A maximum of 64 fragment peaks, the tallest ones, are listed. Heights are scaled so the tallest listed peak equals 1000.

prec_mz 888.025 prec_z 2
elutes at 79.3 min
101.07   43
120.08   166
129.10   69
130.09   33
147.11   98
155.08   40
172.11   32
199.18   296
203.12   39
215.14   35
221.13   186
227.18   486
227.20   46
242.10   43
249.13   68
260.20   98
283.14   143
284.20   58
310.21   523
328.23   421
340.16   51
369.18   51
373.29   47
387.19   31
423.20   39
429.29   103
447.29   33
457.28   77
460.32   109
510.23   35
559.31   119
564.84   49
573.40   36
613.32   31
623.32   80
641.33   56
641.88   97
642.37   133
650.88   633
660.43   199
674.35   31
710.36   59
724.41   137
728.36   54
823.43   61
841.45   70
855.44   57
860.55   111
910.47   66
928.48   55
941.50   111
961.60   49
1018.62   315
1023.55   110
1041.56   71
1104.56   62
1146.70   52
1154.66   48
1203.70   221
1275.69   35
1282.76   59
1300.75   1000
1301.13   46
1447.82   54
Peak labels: 1300.75 (y13), 650.88 (y13^2+), 310.21 (b3-H2O), 227.18 (b2), 328.23 (b3), 1018.62 (y10), 199.18 (a2), 1203.70 (y12), 660.43 (y6), 221.13 (internal-TF-CO), 120.08 (Imm-F), 283.14 (internal-PGQ), 724.41 (y14^2+), 642.37 (y13-NH3^2+), 860.55 (y8), 460.32 (y4), 147.11 (y1), 260.20 (y2), 641.88 (y13-H2O^2+), 457.28 (b4-H2O), 129.10 (y1-H2O), 249.13 (internal-TF), 1282.76 (y13-H2O), 1447.82 (y14), 340.16 (internal-PGQG), 961.60 (y9), 564.84 (y11-H2O^2+), 373.29 (y3), 101.07 (Imm-Q), 155.08 (internal-PG), 573.40 (y5), 215.14 (internal-LT), 130.09 (y1-NH3)
Match: LLTFPGQGTSISISILK
Match confidence: 0.99
Formula: C82H139N19O24
Calculated mass: 1774.0240 Da
Matched intensity: 77%
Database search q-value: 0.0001
Organism: Saccharomyces cerevisiae
Order taken from the database: G6-Q7, S10-I11

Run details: The sample was sourced from Saccharomyces cerevisiae. The digest was prepared with trypsin. Fragmentation used: HCD.